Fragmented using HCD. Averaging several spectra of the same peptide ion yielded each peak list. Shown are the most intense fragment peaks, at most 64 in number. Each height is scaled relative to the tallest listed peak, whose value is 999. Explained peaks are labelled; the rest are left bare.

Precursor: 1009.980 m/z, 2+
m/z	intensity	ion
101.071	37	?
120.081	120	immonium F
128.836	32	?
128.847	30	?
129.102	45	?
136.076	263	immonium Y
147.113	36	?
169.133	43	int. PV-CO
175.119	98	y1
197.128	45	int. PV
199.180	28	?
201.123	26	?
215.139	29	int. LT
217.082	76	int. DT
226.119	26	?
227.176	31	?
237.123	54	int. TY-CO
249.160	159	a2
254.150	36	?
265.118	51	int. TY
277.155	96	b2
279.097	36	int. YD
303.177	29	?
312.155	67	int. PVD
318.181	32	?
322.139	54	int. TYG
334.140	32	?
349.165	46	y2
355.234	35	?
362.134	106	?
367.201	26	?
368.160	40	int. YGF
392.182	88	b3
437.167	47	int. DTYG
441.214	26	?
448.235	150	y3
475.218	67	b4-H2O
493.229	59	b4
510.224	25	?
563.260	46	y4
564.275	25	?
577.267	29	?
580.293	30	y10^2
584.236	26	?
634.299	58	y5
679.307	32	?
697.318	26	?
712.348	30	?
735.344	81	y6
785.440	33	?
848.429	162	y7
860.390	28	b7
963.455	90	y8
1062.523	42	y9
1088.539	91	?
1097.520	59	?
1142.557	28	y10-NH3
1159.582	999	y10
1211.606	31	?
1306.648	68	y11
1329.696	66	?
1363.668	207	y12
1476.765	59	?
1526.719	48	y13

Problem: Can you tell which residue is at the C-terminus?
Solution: Arginine, i.e. R.

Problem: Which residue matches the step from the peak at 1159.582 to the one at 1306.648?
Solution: The step is 147.066; phenylalanine (F) has residue mass 147.068 and matches it.

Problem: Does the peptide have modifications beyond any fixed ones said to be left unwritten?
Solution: Yes, modified as follows: propionamide on C16.

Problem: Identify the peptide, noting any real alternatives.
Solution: LYDTYGFPVDLTADVC[+71.0371]R
Reliability: 0.99